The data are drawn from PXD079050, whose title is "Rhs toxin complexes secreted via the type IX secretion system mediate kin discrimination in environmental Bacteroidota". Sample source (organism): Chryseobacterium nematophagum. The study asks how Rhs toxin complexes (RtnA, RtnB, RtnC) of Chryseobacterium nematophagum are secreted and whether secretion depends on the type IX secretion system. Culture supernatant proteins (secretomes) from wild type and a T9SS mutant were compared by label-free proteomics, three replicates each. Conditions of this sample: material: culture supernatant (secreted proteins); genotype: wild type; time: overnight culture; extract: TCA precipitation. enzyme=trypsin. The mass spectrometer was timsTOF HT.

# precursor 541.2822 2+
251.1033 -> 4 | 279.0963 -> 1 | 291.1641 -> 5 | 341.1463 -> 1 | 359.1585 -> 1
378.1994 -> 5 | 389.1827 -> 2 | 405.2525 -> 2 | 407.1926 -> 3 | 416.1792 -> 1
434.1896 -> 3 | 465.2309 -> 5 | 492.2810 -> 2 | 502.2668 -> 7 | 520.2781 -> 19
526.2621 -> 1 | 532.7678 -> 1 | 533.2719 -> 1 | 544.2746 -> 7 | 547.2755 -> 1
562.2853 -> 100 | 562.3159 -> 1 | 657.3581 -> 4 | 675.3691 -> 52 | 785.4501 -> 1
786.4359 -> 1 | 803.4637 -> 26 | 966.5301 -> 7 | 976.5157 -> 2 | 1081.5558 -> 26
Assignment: DYKLPSSSGK (secure)
Molecular formula: C47H76N12O17
Share of listed intensity explained: 97%
Order not fixed by the main ion series: S8-K10
Explained peaks:
ion	m/z
y3	291.16
y4	378.20
y5	465.23
y6	562.29
y7	675.37
y8	803.46
y9	966.53
b2	279.10
b3	407.19
b4	520.28
y6-H2O	544.27
y7-H2O	657.36
y8-H2O	785.45
y8-NH3	786.44
b3-H2O	389.18
b4-H2O	502.27
a2	251.10
a4	492.28
prec-NH3 2+	532.77
prec	1081.56
int. PSSS	359.16
int. YKL	405.25
int. PSSSG	416.18
prec-NH3 2+ isotope	533.27